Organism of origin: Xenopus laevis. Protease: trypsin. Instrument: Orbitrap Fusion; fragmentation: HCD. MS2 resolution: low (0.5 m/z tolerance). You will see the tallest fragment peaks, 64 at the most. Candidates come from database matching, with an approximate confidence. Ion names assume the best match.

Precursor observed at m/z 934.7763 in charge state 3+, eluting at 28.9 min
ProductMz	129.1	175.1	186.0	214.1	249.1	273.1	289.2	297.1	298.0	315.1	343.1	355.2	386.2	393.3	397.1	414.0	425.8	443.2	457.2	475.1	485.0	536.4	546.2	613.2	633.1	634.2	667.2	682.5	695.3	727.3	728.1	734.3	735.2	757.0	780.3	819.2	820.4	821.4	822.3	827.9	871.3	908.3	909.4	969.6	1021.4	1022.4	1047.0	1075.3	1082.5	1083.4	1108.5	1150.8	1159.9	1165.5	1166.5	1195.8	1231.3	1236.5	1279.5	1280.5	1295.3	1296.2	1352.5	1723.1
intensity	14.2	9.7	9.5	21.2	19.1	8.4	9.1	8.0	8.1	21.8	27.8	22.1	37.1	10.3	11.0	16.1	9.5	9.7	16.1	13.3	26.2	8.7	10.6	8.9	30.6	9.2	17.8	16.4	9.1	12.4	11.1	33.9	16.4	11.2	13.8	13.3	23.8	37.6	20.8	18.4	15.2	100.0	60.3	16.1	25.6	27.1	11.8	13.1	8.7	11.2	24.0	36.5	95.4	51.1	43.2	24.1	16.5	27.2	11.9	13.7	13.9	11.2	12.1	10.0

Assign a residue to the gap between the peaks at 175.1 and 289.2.
The peaks are 114.1 apart, matching asparagine (N) with residue mass 114.0.

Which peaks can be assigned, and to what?
175.1 [y(1)] | 289.2 [y(2)] | 475.1 [y(4)] | 546.2 [y(5)] | 633.1 [y(6)] | 734.3 [y(7)] | 821.4 [y(8)] | 908.3 [y(9)] | 1021.4 [y(10)] | 1108.5 [y(11)] | 1165.5 [y(12)] | 1236.5 [y(13)] | 1047.0 [y(21)++] | 1159.9 [y(23)++] | 1295.3 [y(26)++] | 1352.5 [y(27)++] | 214.1 [b(2)] | 343.1 [b(3)] | 414.0 [b(4)] | 727.3 [b(14)++] | 819.2 [b(16)++] | 397.1 [b(4)-NH3] | 315.1 [a(3)] | 386.2 [a(4)] | 457.2 [y(4)-H2O or a(5)] | 634.2 [y(6) iso1] | 735.2 [y(7) iso1] | 909.4 [y(9) iso1] | 1166.5 [y(12) iso1]

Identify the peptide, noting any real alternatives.
VNEAAPEKPQDDSANAGSISSTSASVNR
Estimated confidence: high

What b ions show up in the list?
b2, b3, b4, b14 and b16.

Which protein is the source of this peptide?
UBR-type domain-containing protein (XELAEV_18037980mg, A0A974HB40), residues 3809 to 3836 (not unique: other genes encoding it, 1).

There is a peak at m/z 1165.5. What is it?
At m/z 1165.5 the ion is y(12), which denotes the last 12 residues (GSISSTSASVNR), charge 1+.

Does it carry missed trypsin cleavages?
None present.